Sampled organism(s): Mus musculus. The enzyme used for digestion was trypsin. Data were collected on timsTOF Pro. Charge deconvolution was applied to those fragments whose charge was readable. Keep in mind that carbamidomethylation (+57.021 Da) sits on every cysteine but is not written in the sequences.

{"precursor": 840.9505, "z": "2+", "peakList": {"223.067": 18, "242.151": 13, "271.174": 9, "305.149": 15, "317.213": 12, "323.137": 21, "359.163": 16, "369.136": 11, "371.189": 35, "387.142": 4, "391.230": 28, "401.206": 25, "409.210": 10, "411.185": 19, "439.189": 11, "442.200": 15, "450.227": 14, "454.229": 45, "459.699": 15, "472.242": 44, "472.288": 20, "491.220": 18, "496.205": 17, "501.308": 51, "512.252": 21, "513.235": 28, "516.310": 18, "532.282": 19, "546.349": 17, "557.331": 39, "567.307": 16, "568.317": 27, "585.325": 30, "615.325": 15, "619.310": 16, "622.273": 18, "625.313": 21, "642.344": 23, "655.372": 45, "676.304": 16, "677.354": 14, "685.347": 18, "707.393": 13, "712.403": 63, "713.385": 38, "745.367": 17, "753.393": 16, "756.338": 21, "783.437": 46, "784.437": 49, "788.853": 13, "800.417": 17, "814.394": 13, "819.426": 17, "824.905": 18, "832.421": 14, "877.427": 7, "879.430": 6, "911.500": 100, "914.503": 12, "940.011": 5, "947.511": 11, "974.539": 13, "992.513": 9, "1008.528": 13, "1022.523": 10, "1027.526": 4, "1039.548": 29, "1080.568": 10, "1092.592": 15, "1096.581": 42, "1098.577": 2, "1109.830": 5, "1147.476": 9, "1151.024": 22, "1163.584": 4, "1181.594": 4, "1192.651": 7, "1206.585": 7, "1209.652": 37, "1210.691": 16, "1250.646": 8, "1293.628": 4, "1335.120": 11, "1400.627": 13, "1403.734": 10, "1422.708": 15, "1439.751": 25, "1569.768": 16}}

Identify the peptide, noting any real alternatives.
LQETLGQAGAGPGPSVAK
Estimated probability: 0.99
Could also be: -

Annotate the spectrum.
911.500 (y11), 712.403 (y8), 501.308 (y5), 783.437 (y9), 655.372 (y7), 454.229 (b4-H2O), 472.242 (b4), 1096.581 (y13), 557.331 (a5), 1209.652 (y14), 371.189 (b3), 585.325 (b5), 1039.548 (y12), 401.206 (ETLG internal), 1439.751 (y16), 642.344 (b6), 625.313 (b6-NH3), 567.307 (b5-H2O), 1422.708 (y16-NH3), 832.421 (prec-NH3(2+)), 1008.528 (b11-H2O), 242.151 (b2), 317.213 (y3), 1022.523 (y12-NH3), 1192.651 (y14-NH3), 1163.584 (b13-NH3)